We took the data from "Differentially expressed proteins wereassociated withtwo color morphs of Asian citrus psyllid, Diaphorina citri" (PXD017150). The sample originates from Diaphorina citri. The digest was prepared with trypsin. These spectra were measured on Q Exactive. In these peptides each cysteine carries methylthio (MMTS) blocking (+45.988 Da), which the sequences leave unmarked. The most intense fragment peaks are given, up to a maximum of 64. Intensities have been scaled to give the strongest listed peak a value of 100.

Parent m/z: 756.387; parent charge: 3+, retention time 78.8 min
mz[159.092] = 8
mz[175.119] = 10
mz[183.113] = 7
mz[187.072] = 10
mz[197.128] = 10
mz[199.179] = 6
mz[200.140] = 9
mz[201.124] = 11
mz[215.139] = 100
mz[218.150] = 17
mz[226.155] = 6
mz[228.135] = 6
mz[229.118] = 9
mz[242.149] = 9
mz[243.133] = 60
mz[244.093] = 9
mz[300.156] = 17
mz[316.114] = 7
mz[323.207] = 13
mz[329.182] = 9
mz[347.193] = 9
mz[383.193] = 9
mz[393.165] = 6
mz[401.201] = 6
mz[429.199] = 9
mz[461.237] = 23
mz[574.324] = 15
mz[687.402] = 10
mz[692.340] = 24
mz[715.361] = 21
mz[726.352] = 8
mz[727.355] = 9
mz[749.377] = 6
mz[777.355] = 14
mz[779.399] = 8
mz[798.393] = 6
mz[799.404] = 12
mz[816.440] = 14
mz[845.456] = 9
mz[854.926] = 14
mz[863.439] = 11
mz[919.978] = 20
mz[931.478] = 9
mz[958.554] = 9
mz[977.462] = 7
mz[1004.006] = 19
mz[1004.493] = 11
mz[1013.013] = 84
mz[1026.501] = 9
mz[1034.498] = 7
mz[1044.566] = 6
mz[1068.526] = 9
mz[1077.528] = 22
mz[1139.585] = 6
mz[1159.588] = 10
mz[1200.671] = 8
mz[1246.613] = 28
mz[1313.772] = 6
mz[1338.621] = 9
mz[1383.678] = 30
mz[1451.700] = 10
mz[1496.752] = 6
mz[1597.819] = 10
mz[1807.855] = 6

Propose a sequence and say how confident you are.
{"LEGELQTLHSDLDELLNEAK": "almost certain"}

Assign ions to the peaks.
{"187.072": "int EG", "200.140": "y2-H2O", "201.124": "y2-NH3", "215.139": "a2", "218.150": "y2", "228.135": "int LN", "229.118": "int DL", "242.149": "int LQ", "243.133": "b2", "244.093": "int NE", "300.156": "b3", "316.114": "int EGE", "329.182": "y3-H2O", "347.193": "y3", "401.201": "a4", "429.199": "b4", "461.237": "y4", "574.324": "y5", "687.402": "y6", "692.340": "y12(2+)", "726.352": "b13(2+)", "799.404": "y14(2+)", "816.440": "y7", "854.926": "y15-NH3(2+)", "863.439": "y15(2+)", "919.978": "y16(2+)", "931.478": "y8", "1004.006": "y18-H2O(2+)", "1004.493": "b9-NH3", "1013.013": "y18(2+)", "1044.566": "y9", "1068.526": "y19-H2O(2+)", "1077.528": "y19(2+)", "1159.588": "y10", "1246.613": "y11", "1383.678": "y12", "1451.700": "b13", "1496.752": "y13", "1597.819": "y14"}

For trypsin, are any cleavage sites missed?
Missed cleavages: none.